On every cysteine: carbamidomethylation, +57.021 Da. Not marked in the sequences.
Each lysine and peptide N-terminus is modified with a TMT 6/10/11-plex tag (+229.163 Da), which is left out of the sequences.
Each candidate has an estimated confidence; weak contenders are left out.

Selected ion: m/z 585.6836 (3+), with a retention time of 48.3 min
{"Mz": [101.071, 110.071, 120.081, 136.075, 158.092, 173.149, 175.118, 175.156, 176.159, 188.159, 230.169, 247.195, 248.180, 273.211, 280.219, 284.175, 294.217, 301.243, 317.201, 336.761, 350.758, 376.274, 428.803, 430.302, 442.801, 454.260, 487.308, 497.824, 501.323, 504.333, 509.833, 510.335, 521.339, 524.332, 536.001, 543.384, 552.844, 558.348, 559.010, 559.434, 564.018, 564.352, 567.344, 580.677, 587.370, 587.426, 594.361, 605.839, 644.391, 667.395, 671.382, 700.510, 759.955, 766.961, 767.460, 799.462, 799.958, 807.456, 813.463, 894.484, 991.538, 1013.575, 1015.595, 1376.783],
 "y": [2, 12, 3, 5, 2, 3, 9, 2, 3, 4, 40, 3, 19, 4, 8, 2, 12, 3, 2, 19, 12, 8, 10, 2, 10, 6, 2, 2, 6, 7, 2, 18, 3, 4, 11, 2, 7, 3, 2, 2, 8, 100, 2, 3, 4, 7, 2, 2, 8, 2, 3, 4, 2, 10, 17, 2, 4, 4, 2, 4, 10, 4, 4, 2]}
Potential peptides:
* KLPSYGM(ox)QK (confidence 99%)
Protein's organism: Mus musculus
Explained peaks:
prec-CH4SO(3+) 564.352
whole tag 230.169
b2(2+) 350.758
b1(2+) 294.217
y7-CH4SO 991.538
b4(2+) 442.801
y4-CH4SO 644.391
y1 376.274
y2 504.333
b6(2+) 552.844
b1 587.426
immonium Y 136.075
b5(2+) 524.332
y3-CH4SO 587.370
b2 700.510
y6-CH4SO 894.484
y5-CH4SO 807.456
immonium Q 101.071
y2-NH3 487.308
a1 559.434

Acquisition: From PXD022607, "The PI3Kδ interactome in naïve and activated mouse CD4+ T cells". The analysed material came from Mus musculus. Experimental condition: material: CD4+ T cell blasts; extract: streptavidin affinity purification; mixed: p110δ-AviTag vs control pull-down, unstimulated vs TCR-stimulated. Protease for the digest: trypsin. Spectra were acquired by HCD fragmentation; the instrument was Q Exactive Plus.